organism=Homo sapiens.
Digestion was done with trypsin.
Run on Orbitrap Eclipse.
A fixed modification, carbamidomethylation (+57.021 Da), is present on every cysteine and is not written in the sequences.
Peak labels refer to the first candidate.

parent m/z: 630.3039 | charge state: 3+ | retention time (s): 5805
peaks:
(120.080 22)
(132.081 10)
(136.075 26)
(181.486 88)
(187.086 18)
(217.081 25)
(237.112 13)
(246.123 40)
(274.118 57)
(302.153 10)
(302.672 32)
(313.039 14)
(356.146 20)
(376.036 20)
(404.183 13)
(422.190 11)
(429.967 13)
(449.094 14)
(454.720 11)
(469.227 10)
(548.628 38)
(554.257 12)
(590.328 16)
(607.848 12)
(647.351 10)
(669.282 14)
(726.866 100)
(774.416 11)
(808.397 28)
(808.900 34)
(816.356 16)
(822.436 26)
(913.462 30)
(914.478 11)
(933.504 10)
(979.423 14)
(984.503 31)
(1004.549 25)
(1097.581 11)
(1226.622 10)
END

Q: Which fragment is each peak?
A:
- 590.33: y5
- 913.46: y7
- 984.50: y8
- 1097.58: y9
- 1226.62: y10
- 726.87: y12++
- 808.40: y13++
- 274.12: b2
- 246.12: a2
- 356.15: internal PEE
- 469.23: internal PEEL
- 136.08: imm(Y)
- 808.90: y13++ iso1

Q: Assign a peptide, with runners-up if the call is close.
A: SWYPEELAWHTNLSR
Posterior probability: 99%

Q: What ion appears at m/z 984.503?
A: mz=984.503; ion=y8; description=the last 8 residues (AWHTNLSR), charge 1+

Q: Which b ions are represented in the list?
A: b2.